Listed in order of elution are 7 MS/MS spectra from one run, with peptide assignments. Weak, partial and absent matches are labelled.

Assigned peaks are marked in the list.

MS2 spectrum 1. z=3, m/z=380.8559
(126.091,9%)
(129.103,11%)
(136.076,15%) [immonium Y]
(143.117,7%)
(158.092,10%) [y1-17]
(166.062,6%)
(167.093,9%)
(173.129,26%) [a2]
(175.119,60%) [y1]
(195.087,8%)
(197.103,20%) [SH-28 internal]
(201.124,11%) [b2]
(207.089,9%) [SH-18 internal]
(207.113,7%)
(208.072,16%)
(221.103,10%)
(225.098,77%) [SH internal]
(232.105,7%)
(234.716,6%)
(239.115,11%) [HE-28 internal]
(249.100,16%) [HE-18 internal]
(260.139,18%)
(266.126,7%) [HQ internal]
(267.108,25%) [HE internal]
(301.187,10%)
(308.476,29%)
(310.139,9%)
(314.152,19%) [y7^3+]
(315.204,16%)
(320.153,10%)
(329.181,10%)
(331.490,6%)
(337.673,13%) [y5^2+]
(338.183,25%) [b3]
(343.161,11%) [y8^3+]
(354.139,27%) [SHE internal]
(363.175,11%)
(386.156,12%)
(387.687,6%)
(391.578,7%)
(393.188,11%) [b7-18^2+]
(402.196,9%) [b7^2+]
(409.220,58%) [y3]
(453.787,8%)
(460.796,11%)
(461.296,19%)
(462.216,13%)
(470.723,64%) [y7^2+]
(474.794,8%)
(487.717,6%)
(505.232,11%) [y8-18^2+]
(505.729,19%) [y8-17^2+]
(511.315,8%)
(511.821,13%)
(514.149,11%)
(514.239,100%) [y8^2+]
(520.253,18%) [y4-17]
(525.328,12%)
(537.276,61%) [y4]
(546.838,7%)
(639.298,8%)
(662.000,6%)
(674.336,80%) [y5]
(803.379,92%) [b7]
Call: LSHEHQAYR - 99%
Mass error: -1.2 ppm
Neutral mass: 1139.546 Da

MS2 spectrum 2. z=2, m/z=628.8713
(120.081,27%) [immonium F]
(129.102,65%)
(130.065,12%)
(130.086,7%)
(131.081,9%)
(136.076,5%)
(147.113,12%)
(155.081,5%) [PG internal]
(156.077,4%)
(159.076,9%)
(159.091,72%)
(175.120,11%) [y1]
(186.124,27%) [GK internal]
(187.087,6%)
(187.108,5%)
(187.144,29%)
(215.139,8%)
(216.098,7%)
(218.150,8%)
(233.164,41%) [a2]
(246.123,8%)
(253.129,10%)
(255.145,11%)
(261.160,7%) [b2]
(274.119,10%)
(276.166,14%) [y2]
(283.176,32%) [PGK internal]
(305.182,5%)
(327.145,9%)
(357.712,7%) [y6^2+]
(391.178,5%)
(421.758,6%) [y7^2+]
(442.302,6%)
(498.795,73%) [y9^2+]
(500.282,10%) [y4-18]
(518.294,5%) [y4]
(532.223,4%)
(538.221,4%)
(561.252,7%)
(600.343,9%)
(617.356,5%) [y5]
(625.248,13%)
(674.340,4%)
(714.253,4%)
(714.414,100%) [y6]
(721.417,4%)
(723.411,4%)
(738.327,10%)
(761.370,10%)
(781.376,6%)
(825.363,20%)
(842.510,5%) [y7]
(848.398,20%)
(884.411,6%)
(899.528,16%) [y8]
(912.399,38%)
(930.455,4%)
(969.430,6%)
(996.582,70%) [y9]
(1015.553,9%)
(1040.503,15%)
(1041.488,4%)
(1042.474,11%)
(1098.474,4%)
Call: FIPGKPVLETR - 99%
Mass error: -0.6 ppm
Neutral mass: 1255.728 Da

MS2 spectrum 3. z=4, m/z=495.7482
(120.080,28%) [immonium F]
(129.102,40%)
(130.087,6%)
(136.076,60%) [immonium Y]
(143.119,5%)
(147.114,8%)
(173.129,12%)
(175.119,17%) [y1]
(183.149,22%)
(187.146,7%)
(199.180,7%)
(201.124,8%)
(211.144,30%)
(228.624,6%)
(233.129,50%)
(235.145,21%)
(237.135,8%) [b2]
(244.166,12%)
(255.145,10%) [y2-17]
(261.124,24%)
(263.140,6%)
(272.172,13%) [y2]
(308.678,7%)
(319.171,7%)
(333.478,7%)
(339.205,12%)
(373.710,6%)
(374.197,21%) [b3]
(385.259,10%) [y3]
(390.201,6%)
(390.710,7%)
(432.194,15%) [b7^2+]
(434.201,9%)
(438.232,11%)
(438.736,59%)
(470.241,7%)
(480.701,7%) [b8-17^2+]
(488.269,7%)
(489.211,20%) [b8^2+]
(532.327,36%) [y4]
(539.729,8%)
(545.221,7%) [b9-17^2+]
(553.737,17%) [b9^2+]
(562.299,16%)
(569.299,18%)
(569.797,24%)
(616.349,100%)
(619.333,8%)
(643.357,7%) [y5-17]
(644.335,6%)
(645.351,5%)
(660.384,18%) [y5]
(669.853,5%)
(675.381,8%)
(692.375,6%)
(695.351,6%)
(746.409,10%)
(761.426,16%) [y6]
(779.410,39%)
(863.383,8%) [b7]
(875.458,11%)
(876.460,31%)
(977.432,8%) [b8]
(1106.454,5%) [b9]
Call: VHHPDYNNELTQFLPR - 99%
Mass error: -0.6 ppm
Neutral mass: 1978.964 Da

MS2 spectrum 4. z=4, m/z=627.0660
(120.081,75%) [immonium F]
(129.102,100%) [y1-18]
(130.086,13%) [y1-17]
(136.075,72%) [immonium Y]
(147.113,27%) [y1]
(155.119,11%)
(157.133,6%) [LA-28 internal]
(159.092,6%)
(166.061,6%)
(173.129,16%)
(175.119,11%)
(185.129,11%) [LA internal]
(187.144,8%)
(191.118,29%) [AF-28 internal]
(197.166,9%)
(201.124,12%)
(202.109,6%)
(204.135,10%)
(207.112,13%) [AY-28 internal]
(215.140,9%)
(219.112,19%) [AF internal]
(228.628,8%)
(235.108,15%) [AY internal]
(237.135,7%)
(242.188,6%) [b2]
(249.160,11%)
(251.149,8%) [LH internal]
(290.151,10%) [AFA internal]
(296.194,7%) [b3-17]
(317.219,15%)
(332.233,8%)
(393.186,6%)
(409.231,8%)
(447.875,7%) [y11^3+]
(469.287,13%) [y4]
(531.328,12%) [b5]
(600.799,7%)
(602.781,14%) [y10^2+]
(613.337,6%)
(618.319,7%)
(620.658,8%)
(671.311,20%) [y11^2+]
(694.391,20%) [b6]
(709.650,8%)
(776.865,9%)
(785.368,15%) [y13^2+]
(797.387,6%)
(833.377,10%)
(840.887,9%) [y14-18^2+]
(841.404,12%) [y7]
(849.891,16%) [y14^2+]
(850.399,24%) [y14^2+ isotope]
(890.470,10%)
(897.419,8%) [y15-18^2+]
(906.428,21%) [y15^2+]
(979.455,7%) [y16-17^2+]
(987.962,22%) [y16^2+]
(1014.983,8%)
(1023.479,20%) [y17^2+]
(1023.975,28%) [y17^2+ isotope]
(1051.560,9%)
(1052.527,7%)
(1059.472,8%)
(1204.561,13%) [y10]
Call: KLAFAYLEDLHSEFDEQHGKK - 99%
Mass error: +0.5 ppm
Neutral mass: 2504.235 Da

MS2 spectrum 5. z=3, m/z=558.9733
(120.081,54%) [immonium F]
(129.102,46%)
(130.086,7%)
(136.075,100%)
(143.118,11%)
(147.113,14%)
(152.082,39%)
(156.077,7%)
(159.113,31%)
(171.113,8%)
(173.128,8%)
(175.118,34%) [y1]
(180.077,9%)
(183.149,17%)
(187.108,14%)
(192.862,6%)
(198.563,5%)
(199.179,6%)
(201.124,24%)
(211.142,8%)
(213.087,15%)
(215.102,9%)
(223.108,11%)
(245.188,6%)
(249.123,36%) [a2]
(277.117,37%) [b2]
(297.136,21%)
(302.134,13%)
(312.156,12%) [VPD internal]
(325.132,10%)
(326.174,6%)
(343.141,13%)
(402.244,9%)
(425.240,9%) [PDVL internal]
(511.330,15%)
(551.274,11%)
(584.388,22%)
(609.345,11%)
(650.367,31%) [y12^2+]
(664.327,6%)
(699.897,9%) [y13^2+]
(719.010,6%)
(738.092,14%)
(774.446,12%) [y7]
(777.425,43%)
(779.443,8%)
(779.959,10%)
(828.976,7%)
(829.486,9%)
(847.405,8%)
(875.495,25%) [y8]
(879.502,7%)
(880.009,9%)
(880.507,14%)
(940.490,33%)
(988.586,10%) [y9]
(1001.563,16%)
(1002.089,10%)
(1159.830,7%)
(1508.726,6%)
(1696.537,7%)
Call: FEVPDVLTSKPSTVR - 90%
Mass error: -0.5 ppm
Neutral mass: 1673.898 Da

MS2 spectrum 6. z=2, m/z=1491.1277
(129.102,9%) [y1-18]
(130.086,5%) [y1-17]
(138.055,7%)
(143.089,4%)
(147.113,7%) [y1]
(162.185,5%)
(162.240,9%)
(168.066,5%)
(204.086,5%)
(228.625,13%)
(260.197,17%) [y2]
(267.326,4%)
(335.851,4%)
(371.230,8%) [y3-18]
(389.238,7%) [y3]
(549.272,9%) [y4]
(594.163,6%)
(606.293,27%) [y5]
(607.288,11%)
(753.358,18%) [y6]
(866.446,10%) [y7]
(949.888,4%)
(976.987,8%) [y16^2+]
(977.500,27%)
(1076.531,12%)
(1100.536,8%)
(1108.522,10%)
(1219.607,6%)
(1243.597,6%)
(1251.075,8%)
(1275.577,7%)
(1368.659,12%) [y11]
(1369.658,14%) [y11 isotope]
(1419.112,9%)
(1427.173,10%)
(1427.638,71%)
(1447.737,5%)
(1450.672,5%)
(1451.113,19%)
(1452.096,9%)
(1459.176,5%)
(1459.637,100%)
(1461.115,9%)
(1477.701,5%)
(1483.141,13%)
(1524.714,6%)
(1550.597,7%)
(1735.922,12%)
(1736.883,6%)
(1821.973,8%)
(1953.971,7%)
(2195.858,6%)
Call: [Acetyl]-MEDSM[Oxidation]DM[Oxidation]DMSPLRPQNYLFGC[Carbamidomethyl]ELK - 30%; [Acetyl]-M[Oxidation]EDSM[Oxidation]DMDMSPLRPQNYLFGC[Carbamidomethyl]ELK - 25%; [Acetyl]-M[Oxidation]EDSMDM[Oxidation]DMSPLRPQNYLFGC[Carbamidomethyl]ELK - 20%
Neutral mass: 2980.241 Da

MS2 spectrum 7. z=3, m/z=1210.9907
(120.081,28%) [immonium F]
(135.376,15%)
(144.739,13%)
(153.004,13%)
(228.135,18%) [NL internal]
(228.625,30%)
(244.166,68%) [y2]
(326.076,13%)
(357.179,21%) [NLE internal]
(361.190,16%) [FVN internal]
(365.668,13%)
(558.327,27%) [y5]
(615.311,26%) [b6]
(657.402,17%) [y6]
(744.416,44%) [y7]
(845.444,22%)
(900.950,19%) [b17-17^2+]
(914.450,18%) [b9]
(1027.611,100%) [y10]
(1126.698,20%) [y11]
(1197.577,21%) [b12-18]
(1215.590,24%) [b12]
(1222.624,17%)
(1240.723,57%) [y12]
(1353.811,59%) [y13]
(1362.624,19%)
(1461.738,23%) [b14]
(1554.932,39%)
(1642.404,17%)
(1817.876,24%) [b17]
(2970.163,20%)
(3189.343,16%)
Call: SNDGKIEGLTAEFVNLEFLSLINVGLISVSNLPK - 90%
Mass error: -1.5 ppm
Neutral mass: 3629.950 Da

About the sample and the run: Sample species: Homo sapiens. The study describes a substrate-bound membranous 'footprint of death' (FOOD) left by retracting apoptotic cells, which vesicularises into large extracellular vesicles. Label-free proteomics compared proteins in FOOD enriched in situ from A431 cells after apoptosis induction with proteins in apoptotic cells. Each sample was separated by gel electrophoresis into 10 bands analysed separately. Conditions of this sample: strain: A431; treatment: BH3-mimetic cocktail (ABT-737 plus S63845); dose: 2.5 µM ABT-737, 0.5 µM S63845. Proteins were subjected to digestion with trypsin. Fragmentation: HCD; instrument: Orbitrap Eclipse.